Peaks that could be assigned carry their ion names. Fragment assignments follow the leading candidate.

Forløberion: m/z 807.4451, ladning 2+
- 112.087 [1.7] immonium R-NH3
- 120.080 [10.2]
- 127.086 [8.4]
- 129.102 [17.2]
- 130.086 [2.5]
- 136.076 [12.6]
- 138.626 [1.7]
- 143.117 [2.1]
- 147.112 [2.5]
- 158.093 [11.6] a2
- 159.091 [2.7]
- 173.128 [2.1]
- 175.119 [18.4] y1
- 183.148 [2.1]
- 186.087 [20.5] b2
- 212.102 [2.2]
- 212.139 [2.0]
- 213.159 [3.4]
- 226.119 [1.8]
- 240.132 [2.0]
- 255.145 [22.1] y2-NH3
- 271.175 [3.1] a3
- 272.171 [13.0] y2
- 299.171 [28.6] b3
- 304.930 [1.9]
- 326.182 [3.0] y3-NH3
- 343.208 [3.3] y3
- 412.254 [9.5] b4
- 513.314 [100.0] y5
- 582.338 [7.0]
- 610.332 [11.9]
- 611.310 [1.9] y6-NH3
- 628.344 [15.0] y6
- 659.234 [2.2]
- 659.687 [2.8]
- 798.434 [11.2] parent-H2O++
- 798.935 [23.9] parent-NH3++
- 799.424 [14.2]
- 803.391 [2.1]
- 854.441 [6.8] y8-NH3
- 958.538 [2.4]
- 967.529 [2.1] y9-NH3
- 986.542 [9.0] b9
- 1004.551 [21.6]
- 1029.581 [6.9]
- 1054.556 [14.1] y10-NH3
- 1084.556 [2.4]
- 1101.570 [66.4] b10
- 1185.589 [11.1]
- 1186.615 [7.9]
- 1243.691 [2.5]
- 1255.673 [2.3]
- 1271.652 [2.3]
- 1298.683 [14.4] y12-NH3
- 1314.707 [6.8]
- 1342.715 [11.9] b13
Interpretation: NAILMSLSRN(deam)GLAPR - very high
Mods: deamidation on N10; Calculated monoisotopic mass: 1612.8719 Da; Precursor mass error: +2.3 ppm; Explained intensity: 69%; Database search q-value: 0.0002; Protein match: Uncharacterized protein (DPMN_171593, A0A9D4E1G3); Organism: Dreissena polymorpha; Precursor neutral mass: 1612.876 Da

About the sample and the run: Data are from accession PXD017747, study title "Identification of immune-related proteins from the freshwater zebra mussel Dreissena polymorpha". The sample was obtained from Dreissena polymorpha. Enzyme used for proteolysis: trypsin. The data come from Q Exactive HF.